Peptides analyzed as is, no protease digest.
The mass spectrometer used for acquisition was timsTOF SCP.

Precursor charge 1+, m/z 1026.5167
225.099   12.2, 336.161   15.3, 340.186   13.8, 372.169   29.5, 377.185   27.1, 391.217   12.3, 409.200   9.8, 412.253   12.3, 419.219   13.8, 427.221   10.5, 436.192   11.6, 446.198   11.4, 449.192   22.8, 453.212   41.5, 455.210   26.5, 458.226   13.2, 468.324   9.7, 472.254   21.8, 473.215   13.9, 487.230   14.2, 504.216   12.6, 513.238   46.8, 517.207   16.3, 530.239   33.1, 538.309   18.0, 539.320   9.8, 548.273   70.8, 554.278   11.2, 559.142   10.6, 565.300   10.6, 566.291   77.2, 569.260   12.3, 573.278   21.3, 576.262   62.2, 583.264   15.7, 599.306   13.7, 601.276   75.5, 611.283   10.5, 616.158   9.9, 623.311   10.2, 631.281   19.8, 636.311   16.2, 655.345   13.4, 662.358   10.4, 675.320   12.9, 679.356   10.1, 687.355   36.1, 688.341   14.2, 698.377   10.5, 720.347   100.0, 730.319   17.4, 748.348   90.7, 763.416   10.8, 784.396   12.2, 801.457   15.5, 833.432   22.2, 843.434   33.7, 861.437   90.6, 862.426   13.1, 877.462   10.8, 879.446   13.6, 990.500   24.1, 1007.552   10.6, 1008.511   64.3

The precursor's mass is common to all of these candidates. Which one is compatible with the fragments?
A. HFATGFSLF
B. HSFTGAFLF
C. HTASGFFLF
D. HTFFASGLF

Chosen: B (HSFTGAFLF). Match counts for b and y ions: 2 for A, 8 for B, 3 for C and 2 for D.

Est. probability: 99%
Peak identities: 720.35 a7, 748.35 b7, 861.44 b8, 601.28 b6, 1008.51 p-H2O, 843.43 b8-H2O, 530.24 b5, 372.17 b3, 377.19 int FTGA, 455.21 b4-H2O, 833.43 a8, 573.28 a6, 730.32 b7-H2O, 583.26 b6-H2O, 336.16 int SFT, 473.22 b4, 655.35 y6, 862.43 b8 M+1, 784.40 y7-H2O, 225.10 b2